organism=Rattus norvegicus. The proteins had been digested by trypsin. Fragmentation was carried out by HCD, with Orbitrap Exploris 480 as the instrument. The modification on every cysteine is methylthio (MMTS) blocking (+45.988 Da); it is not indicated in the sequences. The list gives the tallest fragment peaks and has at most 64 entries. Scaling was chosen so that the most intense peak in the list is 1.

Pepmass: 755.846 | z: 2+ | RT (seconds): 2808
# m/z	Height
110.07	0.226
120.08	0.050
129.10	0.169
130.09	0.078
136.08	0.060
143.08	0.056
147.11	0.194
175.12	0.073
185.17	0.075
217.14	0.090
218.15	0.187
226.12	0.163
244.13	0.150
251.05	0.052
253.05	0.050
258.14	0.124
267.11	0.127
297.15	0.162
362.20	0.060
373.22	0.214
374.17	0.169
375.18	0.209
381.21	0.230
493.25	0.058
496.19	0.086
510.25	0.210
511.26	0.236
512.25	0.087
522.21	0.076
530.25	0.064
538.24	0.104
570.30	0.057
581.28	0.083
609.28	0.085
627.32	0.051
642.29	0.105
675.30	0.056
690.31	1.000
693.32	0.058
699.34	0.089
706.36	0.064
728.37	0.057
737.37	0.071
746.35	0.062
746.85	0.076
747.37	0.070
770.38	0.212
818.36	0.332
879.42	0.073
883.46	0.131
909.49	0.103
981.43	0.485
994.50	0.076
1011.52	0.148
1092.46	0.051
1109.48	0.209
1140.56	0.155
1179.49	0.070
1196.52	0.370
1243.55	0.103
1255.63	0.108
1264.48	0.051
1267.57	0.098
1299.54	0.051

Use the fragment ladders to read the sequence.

The precursor ion (m/z 755.846, charge 2+) has a neutral mass of 1509.677 Da.

Reading from the C-terminal end, the y series starts at water plus a proton (19.018):
y1 175.12: +156.10 = R
y3 373.22: +198.10 = a gap that fits P + T (order open)
y4 522.21: +148.99 = C(+45.99)
y6 690.31: +168.10 = a gap that fits A + P (order open)
y7 818.36: +128.05 = Q
y8 981.43: +163.07 = Y
y9 1109.48: +128.05 = Q
y10 1196.52: +87.04 = S
y11 1267.57: +71.05 = A
Last y -> MH+ (whole peptide): 243.11 = a gap that fits D + K, or G + W, or R + S (order open)

The b-ion series, read from the N-terminus, with a start of 1.007 (one proton):
b2 143.08: +142.07 = tentatively A + A
b3 244.13: +101.05 = T
b? 530.25: +286.12 = a gap that this step does not resolve
b? 693.32: +163.07 = Y

The steps fix <gap 142.07>TASQYQ<gap 168.10>C<gap 198.10>R, where a mass stands for residues that they leave open.

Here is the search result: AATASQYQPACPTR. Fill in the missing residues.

142.07 = AA (calculated 142.074)
168.10 = PA (calculated 168.090)
198.10 = PT (calculated 198.100)
Calculated mass 1509.670 Da; observed 1509.677 Da.

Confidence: 0.99
Matched peaks:
imm Y 136.08
b2+ 143.08
y1+ 175.12
b3-H2O+ 226.12
b3+ 244.13
b4-H2O+ 297.15
y3+ 373.22
b6-H2O+ 512.25
y4+ 522.21
b6+ 530.25
b7-H2O+ 675.30
y6+ 690.31
b7+ 693.32
y7+ 818.36
y8+ 981.43
y9-NH3+ 1092.46
y9+ 1109.48
y10-NH3+ 1179.49
y10+ 1196.52
y11+ 1267.57